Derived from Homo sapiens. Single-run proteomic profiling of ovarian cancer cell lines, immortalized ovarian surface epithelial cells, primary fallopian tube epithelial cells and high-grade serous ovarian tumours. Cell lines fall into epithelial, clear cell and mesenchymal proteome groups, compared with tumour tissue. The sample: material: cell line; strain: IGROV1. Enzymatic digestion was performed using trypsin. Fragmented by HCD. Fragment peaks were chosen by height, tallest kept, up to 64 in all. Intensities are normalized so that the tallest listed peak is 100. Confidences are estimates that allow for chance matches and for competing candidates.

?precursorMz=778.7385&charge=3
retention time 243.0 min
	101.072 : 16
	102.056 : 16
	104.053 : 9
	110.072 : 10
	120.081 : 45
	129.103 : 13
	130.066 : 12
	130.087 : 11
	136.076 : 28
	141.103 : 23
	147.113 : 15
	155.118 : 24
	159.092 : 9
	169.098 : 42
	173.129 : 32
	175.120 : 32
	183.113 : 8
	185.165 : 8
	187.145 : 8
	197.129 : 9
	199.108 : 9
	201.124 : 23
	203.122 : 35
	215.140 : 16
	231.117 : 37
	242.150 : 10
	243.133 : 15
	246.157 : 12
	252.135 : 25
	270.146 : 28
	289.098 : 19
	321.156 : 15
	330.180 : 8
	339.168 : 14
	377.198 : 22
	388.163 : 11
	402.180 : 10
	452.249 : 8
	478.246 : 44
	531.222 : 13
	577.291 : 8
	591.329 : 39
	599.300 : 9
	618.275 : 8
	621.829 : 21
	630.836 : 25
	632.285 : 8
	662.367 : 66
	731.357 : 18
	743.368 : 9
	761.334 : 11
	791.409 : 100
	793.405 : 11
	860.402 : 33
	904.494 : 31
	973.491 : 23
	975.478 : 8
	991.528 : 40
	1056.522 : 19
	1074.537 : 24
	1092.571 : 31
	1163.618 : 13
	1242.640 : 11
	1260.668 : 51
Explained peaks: 175.120 y1 +R; 246.157 y2 +A; 377.198 y3 +M; 478.246 y4 +T; 591.329 y5 +L; 662.367 y6 +A; 791.409 y7 +E; 904.494 y8 +L; 991.528 y9 +S; 1092.571 y10 +T; 1163.618 y11 +A; 1260.668 y12 +P; 630.836 y12^2; 231.117 b2 +VM; 618.275 b5 +VC[Carbamidomethyl]Q; 731.357 b6 +L; 860.402 b7 +E; 973.491 b8 +I; 1074.537 b9 +T; 1242.640 b11 +PA; 621.829 y12-H2O^2; 1056.522 b9-H2O; 203.122 a2; 141.103 int PA-CO; 169.098 int PA; 173.129 int SL-CO; 183.113 int SL-H2O; 187.145 int IT-CO; 197.129 int IT-H2O; 199.108 int TP; 201.124 int SL; 215.140 int IT; 242.150 int QL; 243.133 int LE; 252.135 int TPA-H2O; 270.146 int TPA; 289.098 int C[Carbamidomethyl]Q; 388.163 int VC[Carbamidomethyl]Q; 402.180 int C[Carbamidomethyl]QL; 531.222 int C[Carbamidomethyl]QLE; 101.072 imm(Q); 102.056 imm(E); 104.053 imm(M)
Candidates, best first:
- VMVC[Carbamidomethyl]QLEITPATSLEALTMAR	99%
Modifications: carbamidomethylation on C4 | Theoretical neutral mass: 2333.1793 Da | From protein: Ribokinase (RBKS, Q9H477) | Residues: 148-168 | Species: Homo sapiens | Neutral mass: 2333.194 Da | Order not shown by the fragments: V1-M2, V3-Q5